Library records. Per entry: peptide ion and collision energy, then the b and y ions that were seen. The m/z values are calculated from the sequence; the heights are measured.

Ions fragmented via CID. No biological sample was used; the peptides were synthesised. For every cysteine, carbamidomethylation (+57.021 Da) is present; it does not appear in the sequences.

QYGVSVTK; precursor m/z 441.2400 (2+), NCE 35
147.1128 74 y1
248.1605 297 y2
267.1683 4 y5^2
292.1292 59 b2
295.6790 13 y6^2
347.2289 54 y3
349.1506 14 b3
377.2107 20 y7^2
434.2609 999 y4
448.2191 7 b4
533.3293 41 y5
535.2511 7 b5
590.3508 245 y6
634.3195 103 b6
735.3672 29 b7
753.4141 21 y7

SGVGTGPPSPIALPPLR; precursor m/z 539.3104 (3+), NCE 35
175.1190 8 y1
193.1315 3 y3^2
241.6579 179 y4^2
244.1292 91 b3
288.2030 4 y2
298.2000 87 y5^2
301.1506 40 b4
333.7185 34 y6^2
385.2558 104 y3
390.2605 11 y7^2
402.1983 58 b5
459.2198 35 b6
482.3029 999 y9^2
482.3085 999 y4
530.8293 119 y10^2
556.2725 12 b7
579.3557 105 y11^2
595.3926 103 y5
607.8664 110 y12^2
653.3253 11 b8
658.3903 100 y13^2
666.4297 120 y6
686.9010 497 y14^2
736.4352 40 y15^2
740.3574 7 b9
764.9459 7 y16^2
779.5138 26 y7
837.4101 3 b10
876.5665 8 y8
950.4942 4 b11
963.5986 23 y9
1021.5313 12 b12
1134.6154 19 b13

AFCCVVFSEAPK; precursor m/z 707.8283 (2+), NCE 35
219.1128 15 b2
244.1656 156 y2
315.2027 115 y3
379.1435 89 b3
389.2107 1 y7^2
444.2453 89 y4
531.2773 307 y5
539.1741 32 b4
598.7756 999 y10^2
638.2425 157 b5
672.3098 51 y11^2
678.3457 390 y6
737.3109 207 b6
777.4141 383 y7
876.4825 114 y8
884.3793 227 b7
971.4114 65 b8
1036.5132 233 y9
1100.4540 100 b9
1171.4911 315 b10
1196.5438 122 y10
1268.5438 11 b11

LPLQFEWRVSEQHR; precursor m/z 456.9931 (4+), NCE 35
147.4170 2 y3^3
156.5926 5 y2^2
175.1190 23 y1
211.1441 112 b2
219.4419 4 y5^3
220.6219 38 y3^2
252.4647 1 y6^3
285.1432 3 y4^2
304.4984 2 y7^3
312.1779 39 y2
324.2282 11 b3
328.6592 6 y5^2
366.5248 419 y8^3
378.1934 7 y6^2
409.5390 11 y9^3
440.2365 44 y3
452.2867 6 b4
535.7927 12 b8^2
538.9427 383 y12^3
549.2836 162 y8^2
569.2791 9 y4
571.2936 999 y13^3
585.3269 15 b9^2
599.3552 15 b5
613.8049 28 y9^2
656.3110 5 y5
687.3391 282 y10^2
693.3643 82 b11^2
728.3978 67 b6
751.3684 132 y11^2
755.3795 4 y6
757.3936 3 b12^2
807.9104 19 y12^2
914.4771 1 b7
1070.5781 1 b8

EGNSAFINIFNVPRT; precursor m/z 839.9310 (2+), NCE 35
276.1666 15 y2
301.1143 11 b3
373.2194 999 y3
388.1463 9 b4
459.1834 44 b5
472.2878 301 y4
537.3087 4 y9^2
586.3307 364 y5
606.2518 52 b6
646.3615 19 y11^2
689.8775 10 y12^2
719.3359 95 b7
733.3992 784 y6
775.4097 20 y14^2
780.4019 270 b14^2
846.4832 152 y7
946.4629 210 b9
960.5261 873 y8
1073.6102 514 y9
1093.5312 103 b10
1207.5742 140 b11
1220.6786 530 y10
1291.7157 103 y11
1306.6426 713 b12
1378.7478 35 y12
1403.6954 12 b13
1492.7906 1 y13
1549.8121 2 y14

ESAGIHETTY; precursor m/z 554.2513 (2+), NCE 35
182.0812 999 y1
217.0819 55 b2
283.1288 712 y2
288.1190 23 b3
298.1454 1 b6^2
325.6426 2 y5^2
345.1405 18 b4
362.6667 7 b7^2
382.1847 7 y6^2
384.1765 53 y3
410.6954 109 y7^2
413.1905 56 b8^2
446.2140 599 y8^2
458.2245 101 b5
463.7143 221 b9^2
489.7300 38 y9^2
513.2191 124 y4
595.2834 108 b6
650.2780 827 y5
724.3260 87 b7
763.3621 116 y6
820.3835 303 y7
825.3737 335 b8
891.4207 520 y8
926.4214 733 b9
978.4527 13 y9

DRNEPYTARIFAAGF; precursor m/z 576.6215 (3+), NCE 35
166.0863 54 y1
223.1077 187 y2
258.1141 1 b4^2
272.1353 1 b2
294.1448 80 y3
306.6404 3 b5^2
365.1819 188 y4
386.1783 3 b3
388.1721 15 b6^2
391.2214 2 y7^2
426.7400 6 y8^2
438.6960 25 b7^2
474.2145 15 b8^2
477.2638 19 y9^2
512.2504 59 y5
515.2208 31 b4
552.2651 51 b9^2
558.7955 47 y10^2
608.8071 91 b10^2
612.2736 5 b5
625.3344 24 y6
671.8431 4 y12^2
682.3413 618 b11^2
717.8599 403 b12^2
728.8646 5 y13^2
753.3784 982 b13^2
775.3369 14 b6
781.4355 776 y7
781.8892 999 b14^2
806.9152 3 y14^2
852.4727 13 y8
876.3846 3 b7
947.4218 1 b8
953.5203 13 y9
1116.5836 1 y10
1434.7124 1 b12

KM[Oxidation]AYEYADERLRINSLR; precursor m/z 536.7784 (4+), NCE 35
174.0910 1 b3^2
175.1190 9 y1
245.1426 1 y4^2
253.4926 1 y6^3
276.1376 4 b2
288.2030 4 y2
291.1873 1 y7^3
320.1440 1 b5^2
343.2209 71 y8^3
347.1747 1 b3
375.2350 7 y3
379.7352 5 y6^2
386.2352 999 y9^3
424.5775 12 y10^3
425.1888 4 b10^3
436.2773 12 y7^2
437.1942 10 b7^2
448.2565 4 y11^3
489.2780 31 y4
494.7077 4 b8^2
502.6110 161 y12^3
510.2381 8 b4
514.3278 8 y8^2
514.9172 19 b12^3
545.6251 10 y13^3
552.6119 4 b13^3
559.2289 4 b9^2
578.8491 35 y9^2
590.6262 4 b14^3
599.9796 3 y14^3
602.3621 8 y5
619.6368 6 b15^3
623.6586 377 y15^3
636.3625 10 y10^2
639.2807 30 b5
657.3315 16 b16^3
671.8811 7 y11^2
693.8215 1 b11^2
753.4128 6 y12^2
758.4631 4 y6
802.3440 4 b6
817.9341 2 y13^2
828.4141 1 b13^2
871.5472 2 y7
873.3811 2 b7
885.4356 1 b14^2
899.4658 4 y14^2
928.9516 1 b15^2
934.9843 1 y15^2
985.4937 1 b16^2
988.4081 66 b8
1008.5020 1 y16^2
1117.4507 1 b9

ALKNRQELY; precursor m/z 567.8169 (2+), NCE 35
182.0812 41 y1
185.1284 57 b2
214.1368 1 b4^2
292.1874 5 b5^2
295.1652 90 y2
313.2234 10 b3
356.2166 37 b6^2
411.7089 39 y6^2
420.7379 201 b7^2
424.2078 10 y3
427.2664 39 b4
475.7563 774 y7^2
477.2800 999 b8^2
532.2984 157 y8^2
552.2664 21 y4
583.3674 52 b5
708.3675 72 y5
711.4260 82 b6
822.4105 396 y6
840.4686 196 b7
950.5054 156 y7
953.5527 51 b8
1063.5895 1 y8

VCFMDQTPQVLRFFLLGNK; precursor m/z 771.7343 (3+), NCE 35
216.1343 1 y4^2
260.1064 180 b2
261.1557 30 y2
272.6763 9 y5^2
318.1772 21 y3
346.2105 6 y6^2
407.1747 128 b3
431.2613 26 y4
497.7953 36 y8^2
538.2152 41 b4
544.3453 37 y5
554.3373 55 y9^2
653.2422 84 b5
667.9008 53 y11^2
691.4138 27 y6
716.4272 195 y12^2
766.9510 1 y13^2
781.3008 20 b6
811.8945 15 b13^2
830.9803 421 y14^2
838.4822 28 y7
882.3484 55 b7
885.4287 29 b14^2
941.9708 31 b15^2
954.0140 999 y16^2
979.4012 11 b8
994.5833 29 y8
998.5128 38 b16^2
1027.0236 25 b17^2
1084.0450 23 b18^2
1107.5636 131 y18^2
1107.6674 131 y9
1206.5282 11 b10
1206.7357 11 y10
1319.6123 7 b11
1334.7943 2 y11
1431.8470 6 y12
1475.7134 1 b12
1532.8948 1 y13
1769.8502 1 b14